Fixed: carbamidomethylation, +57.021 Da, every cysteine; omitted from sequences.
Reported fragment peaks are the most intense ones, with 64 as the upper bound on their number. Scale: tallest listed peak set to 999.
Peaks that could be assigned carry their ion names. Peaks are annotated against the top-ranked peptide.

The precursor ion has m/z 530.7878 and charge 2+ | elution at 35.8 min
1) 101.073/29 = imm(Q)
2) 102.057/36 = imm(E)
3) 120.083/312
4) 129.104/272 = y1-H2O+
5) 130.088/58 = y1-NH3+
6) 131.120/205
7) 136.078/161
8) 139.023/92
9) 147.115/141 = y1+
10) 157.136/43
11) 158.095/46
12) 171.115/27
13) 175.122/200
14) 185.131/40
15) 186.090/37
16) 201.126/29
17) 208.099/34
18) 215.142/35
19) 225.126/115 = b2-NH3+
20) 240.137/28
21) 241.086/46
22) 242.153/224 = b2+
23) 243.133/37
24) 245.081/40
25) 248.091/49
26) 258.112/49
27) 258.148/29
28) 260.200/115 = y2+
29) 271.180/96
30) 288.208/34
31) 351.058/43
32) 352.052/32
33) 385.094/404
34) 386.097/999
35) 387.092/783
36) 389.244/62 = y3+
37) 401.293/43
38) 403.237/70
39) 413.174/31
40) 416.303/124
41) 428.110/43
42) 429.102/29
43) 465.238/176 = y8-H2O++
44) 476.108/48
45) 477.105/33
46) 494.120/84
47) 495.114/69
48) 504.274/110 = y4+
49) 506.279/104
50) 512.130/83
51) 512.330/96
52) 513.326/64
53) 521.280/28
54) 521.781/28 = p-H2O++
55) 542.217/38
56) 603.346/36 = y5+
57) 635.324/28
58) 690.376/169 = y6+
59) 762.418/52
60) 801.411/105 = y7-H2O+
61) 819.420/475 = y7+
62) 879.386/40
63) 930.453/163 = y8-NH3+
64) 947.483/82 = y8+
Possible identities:
* IQESVDELK: very high
Monoisotopic mass: 1059.5448 Da; Matched intensity: 32%; Bonds covered: 8 of 8; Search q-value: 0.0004; Protein's organism: Carnobacterium maltaromaticum; Observed mass: 1059.561 Da; Residues whose order the peaks leave open: none

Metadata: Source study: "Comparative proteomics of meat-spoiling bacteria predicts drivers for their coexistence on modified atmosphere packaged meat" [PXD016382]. Conditions of this sample: material: bacterial cells; medium: meat simulation medium; time: exponential growth phase. The proteins had been digested by trypsin. The mass spectrometer used was Q Exactive HF-X, with HCD as the fragmentation method.